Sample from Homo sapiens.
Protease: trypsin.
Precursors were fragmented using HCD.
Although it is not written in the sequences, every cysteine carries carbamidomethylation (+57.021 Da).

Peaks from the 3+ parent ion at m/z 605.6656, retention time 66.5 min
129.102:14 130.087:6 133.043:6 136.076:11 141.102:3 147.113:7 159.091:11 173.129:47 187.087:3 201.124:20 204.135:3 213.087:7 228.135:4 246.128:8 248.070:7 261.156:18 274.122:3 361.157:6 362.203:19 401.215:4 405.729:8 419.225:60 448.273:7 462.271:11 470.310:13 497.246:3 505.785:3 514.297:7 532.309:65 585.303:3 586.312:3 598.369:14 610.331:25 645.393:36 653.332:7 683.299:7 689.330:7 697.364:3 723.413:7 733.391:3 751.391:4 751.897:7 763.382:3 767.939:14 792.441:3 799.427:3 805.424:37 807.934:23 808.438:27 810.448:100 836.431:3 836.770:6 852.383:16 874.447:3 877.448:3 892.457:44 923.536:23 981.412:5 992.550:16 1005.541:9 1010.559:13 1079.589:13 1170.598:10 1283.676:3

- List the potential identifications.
  SLLRQPDISCILGTGGK - 0.99

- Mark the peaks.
  147.113 y1 | 204.135 y2 | 261.156 y3 | 362.203 y4 | 419.225 y5 | 532.309 y6 | 645.393 y7 | 805.424 y8 | 892.457 y9 | 1005.541 y10 | 751.391 y14^2 | 807.934 y15^2 | 201.124 b2 | 470.310 b4 | 598.369 b5 | 810.448 b7 | 405.729 b7^2 | 923.536 b8 | 462.271 b8^2 | 1010.559 b9 | 505.785 b9^2 | 1170.598 b10 | 1283.676 b11 | 129.102 y1-18 | 130.087 y1-17 | 401.215 y5-18 | 514.297 y6-18 | 874.447 y9-18 | 799.427 y15-17^2 | 792.441 b7-18 | 992.550 b9-18 | 173.129 a2 | 213.087 int(PD) | 246.128 int(CI-28) | 248.070 int(SC) | 274.122 int(CI) | 361.157 int(ISC) | 497.246 int(RQPD) | 133.043 immonium C(cam) | 808.438 y15^2+i

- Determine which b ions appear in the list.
  b2, b4, b5, b7, b8, b9, b10 and b11.

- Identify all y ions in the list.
  y1, y2, y3, y4, y5, y6, y7, y8, y9, y10, y14 and y15.

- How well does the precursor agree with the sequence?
  The computed m/z is 605.6646; the error is therefore +1.6 ppm.

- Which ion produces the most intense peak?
  Peak at m/z 810.448, assigned b7: the first 7 residues (SLLRQPD), charge 1+.